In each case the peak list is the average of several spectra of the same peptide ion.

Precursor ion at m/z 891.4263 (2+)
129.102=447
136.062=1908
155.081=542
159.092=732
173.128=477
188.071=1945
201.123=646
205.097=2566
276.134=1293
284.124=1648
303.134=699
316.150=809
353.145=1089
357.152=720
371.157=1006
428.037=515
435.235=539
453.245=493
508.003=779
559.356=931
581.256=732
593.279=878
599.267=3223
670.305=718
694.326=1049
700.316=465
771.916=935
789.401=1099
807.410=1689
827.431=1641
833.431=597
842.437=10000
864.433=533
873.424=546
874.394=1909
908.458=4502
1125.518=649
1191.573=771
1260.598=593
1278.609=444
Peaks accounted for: 205.097 [y1] | 276.134 [y2] | 874.394 [y8] | 357.152 [b3] | 593.279 [b5] | 694.326 [b6] | 807.410 [b7] | 908.458 [b8] | 1191.573 [b11] | 1278.609 [b12] | 1260.598 [b12-H2O] | 284.124 [internal-PGE] | 316.150 [internal-SLD] | 371.157 [internal-PGES] | 453.245 [internal-HTLT] | 599.267 [internal-PGESLD] | 159.092 [imm. W]
Match: NNQVHTLTPGESLDAW
Conf.: 0.99
Other candidates: n/a
Theoretical neutral mass: 1780.8380 Da
Explained intensity: 46%
Order not shown by the fragments: N1-Q3, V4-H5, P9-E11, L13-D14

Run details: Species: Escherichia coli. Fragmentation was carried out by HCD.